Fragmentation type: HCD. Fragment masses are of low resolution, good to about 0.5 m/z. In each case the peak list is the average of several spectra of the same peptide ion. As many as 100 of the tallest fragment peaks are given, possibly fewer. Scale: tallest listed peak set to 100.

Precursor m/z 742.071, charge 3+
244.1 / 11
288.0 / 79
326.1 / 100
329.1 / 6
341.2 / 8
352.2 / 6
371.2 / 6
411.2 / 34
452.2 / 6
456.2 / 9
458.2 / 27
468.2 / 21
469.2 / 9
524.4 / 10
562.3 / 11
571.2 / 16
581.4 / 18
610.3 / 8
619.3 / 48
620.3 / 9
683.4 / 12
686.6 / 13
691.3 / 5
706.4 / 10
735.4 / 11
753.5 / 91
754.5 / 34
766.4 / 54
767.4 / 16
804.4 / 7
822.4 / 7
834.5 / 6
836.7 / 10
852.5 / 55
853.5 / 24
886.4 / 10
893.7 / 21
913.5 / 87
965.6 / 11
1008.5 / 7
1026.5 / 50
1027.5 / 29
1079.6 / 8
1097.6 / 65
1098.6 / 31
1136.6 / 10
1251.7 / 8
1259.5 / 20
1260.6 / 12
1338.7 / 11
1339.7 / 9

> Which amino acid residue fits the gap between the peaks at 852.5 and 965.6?
The residue mass of leucine or isoleucine (L/I) is 113.1, which matches the gap of 113.1.

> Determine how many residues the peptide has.
Peptide length = 21 residues.

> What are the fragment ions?
468.2 → y4
581.4 → y5 +L
753.5 → y7 +AT
852.5 → y8 +V
965.6 → y9 +L
1079.6 → y10 +N
1136.6 → y11 +G
1251.7 → y12 +D
1338.7 → y13 +S
836.7 → y16++ +GNY
893.7 → y17++ +I
326.1 → b3 +PDL
886.4 → b8
1259.5 → b12
822.4 → b16++
735.4 → y7-H2O
834.5 → y8-H2O
706.4 → b7-NH3
411.2 → a4
524.4 → a5
469.2 → y4 isotope
754.5 → y7 isotope
853.5 → y8 isotope
1260.6 → b12 isotope
1339.7 → y13 isotope

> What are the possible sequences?
1. PDLIIGNYSDGNLVATLLAHK (99%)